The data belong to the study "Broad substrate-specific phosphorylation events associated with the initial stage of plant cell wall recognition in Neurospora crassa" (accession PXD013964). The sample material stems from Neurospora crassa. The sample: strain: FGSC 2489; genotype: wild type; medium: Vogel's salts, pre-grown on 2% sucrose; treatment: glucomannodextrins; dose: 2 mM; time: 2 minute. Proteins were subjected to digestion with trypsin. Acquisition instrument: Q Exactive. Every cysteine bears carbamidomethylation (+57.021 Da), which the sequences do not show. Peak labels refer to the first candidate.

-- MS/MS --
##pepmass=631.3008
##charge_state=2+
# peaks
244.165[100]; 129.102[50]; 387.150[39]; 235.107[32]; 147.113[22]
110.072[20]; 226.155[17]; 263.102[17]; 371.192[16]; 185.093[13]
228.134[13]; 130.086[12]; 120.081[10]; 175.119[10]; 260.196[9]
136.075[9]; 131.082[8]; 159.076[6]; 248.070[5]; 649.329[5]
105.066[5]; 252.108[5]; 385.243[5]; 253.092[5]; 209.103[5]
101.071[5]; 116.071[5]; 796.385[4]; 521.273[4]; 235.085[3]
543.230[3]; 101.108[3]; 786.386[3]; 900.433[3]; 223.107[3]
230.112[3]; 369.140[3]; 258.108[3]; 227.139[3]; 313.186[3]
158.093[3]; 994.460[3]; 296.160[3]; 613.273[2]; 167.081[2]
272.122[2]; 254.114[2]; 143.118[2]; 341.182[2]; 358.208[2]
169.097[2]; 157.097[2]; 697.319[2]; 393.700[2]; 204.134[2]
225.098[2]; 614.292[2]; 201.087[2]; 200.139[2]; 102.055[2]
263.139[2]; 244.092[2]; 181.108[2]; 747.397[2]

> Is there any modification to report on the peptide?
No modification to report.

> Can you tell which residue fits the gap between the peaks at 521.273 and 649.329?
The gap equals 128.056 and corresponds to glutamine (Q), which has a residue mass of 128.059.

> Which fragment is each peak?
147.113 y1 +K, 244.165 y2 +P, 358.208 y3 +N, 521.273 y4 +Y, 649.329 y5 +Q, 786.386 y6 +H, 393.700 y6 2+, 900.433 y7 +N, 263.102 b2 +DF, 613.273 b5 +VNH, 129.102 y1-H2O, 130.086 y1-NH3, 226.155 y2-H2O, 227.139 y2-NH3, 341.182 y3-NH3, 235.107 a2, 252.108 internal NH, 543.230 internal NHQY, 101.071 Q immonium, 101.108 K immonium, 110.072 H immonium, 120.081 F immonium, 136.075 Y immonium

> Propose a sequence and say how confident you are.
DFVNHQYNPK [99%]

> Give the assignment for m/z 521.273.
m/z 521.273 is assigned as y4, that is, the last 4 residues (YNPK), charge 1+.

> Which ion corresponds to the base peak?
The peak at m/z 244.165 is the ion y2, which here means the last 2 residues (PK), charge 1+.